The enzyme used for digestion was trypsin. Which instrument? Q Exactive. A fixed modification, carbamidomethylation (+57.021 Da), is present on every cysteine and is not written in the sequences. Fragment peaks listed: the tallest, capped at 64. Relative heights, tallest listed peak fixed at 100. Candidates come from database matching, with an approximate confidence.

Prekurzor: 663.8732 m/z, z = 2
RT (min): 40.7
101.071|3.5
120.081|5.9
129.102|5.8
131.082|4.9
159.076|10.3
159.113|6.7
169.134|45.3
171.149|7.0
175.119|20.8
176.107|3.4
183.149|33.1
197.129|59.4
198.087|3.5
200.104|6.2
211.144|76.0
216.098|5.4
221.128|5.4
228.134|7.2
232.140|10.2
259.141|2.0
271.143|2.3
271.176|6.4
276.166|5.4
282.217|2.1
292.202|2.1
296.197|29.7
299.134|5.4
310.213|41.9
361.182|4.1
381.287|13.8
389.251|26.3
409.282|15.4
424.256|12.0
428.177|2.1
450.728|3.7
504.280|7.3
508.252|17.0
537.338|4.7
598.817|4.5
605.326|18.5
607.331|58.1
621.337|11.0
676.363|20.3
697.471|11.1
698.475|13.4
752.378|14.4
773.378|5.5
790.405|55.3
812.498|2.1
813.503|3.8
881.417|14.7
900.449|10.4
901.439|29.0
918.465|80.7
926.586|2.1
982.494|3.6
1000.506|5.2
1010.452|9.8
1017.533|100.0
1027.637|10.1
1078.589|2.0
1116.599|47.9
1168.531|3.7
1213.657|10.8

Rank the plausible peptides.
LPVVQNATDLTR (prob. 99%)

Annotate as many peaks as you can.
{"101.071": "imm(Q)", "169.134": "internal-PV-CO", "175.119": "y1", "183.149": "a2", "197.129": "internal-PV", "211.144": "b2", "228.134": "internal-VQ", "259.141": "y2-NH3", "276.166": "y2", "282.217": "a3", "292.202": "b3-H2O", "296.197": "internal-PVV", "310.213": "b3", "381.287": "a4", "389.251": "y3", "409.282": "b4", "424.256": "internal-PVVQ", "450.728": "y8-H2O^2", "504.280": "y4", "537.338": "b5", "598.817": "y11-NH3^2", "605.326": "y5", "607.331": "y11^2", "676.363": "y6", "773.378": "y7-NH3", "790.405": "y7", "900.449": "y8-H2O", "901.439": "y8-NH3", "918.465": "y8", "1000.506": "y9-NH3", "1017.533": "y9", "1116.599": "y10", "1213.657": "y11"}